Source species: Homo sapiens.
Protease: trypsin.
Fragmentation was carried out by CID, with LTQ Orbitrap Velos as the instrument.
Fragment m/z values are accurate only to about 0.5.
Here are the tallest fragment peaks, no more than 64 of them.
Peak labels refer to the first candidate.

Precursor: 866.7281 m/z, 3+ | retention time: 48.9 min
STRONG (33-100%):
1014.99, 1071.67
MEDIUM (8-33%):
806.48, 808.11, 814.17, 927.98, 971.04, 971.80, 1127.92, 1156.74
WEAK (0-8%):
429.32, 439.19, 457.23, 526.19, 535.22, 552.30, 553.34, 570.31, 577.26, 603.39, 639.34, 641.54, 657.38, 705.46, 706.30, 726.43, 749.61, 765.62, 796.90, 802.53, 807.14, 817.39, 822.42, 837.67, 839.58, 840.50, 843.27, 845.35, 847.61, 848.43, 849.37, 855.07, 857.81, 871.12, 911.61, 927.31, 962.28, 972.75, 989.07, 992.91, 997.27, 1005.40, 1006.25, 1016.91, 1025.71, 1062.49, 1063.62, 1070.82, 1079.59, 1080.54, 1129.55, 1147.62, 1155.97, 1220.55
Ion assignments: 1079.59 y(10)+; 641.54 y(12)++ +SD; 749.61 y(14)++ +SE; 927.98 y(17)++ +IEN[Deamidated]; 971.80 y(18)++ +S; 1014.99 y(19)++ +S; 1071.67 y(20)++ +L; 1127.92 y(21)++ +L; 1156.74 y(22)++ +G; 814.17 y(23)+++ +Q; 457.23 b(5)+; 570.31 b(6)+ +L; 808.11 y(23)-H2O+++; 552.30 b(6)-H2O+; 639.34 b(7)-H2O+; 1080.54 y(10)+ 13C
What it could be: {"ASQGLLSSIEN[Deamidated]SESDSSEAKEEGSR": "tentative, 50%", "ASQGLLSSIENSESDSSEAKEEGSR picked at isotope +1": "doubtful, 15%"}
Either deamidation, or the instrument picked a heavier isotope.